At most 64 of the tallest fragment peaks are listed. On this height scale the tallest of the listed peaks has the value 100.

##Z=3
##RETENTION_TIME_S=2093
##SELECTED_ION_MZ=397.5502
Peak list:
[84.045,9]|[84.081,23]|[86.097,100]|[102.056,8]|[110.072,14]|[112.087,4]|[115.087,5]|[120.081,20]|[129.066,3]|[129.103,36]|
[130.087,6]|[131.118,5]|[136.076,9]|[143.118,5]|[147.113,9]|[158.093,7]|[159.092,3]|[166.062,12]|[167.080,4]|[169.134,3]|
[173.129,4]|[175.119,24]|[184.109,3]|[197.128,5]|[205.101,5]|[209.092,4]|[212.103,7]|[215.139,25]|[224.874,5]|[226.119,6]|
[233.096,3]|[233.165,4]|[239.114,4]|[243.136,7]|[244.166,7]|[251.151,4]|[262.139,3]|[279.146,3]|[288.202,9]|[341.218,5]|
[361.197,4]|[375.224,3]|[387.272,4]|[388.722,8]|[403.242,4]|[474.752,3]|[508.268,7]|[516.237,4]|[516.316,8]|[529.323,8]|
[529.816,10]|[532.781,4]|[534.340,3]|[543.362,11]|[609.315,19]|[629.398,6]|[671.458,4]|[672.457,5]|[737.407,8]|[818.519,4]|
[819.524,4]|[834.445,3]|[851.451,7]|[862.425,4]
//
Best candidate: LEPNKTFWR
ID confidence: 99%
Modified residues: none
Bonds covered: 7 of 8
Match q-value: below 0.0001
Order taken from the database: L1-E2
Peak identities:
84.05 → Imm-E-H2O
84.08 → Imm-K-NH3
86.10 → Imm-L/I
102.06 → Imm-E
112.09 → Imm-R-NH3
120.08 → Imm-F
158.09 → y1-NH3+
159.09 → Imm-W
175.12 → y1+
184.11 → internal PN-CO
212.10 → internal PN
215.14 → a2+
243.14 → b2+
361.20 → y2+
474.75 → y7++
508.27 → y3+
609.32 → y4+
737.41 → y5+
851.45 → y6+

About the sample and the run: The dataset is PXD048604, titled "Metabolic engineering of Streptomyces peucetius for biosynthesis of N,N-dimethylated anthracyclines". Organism: Streptomyces peucetius subsp. caesius. Protein digestion was performed with trypsin. Instrument: Q Exactive HF, HCD.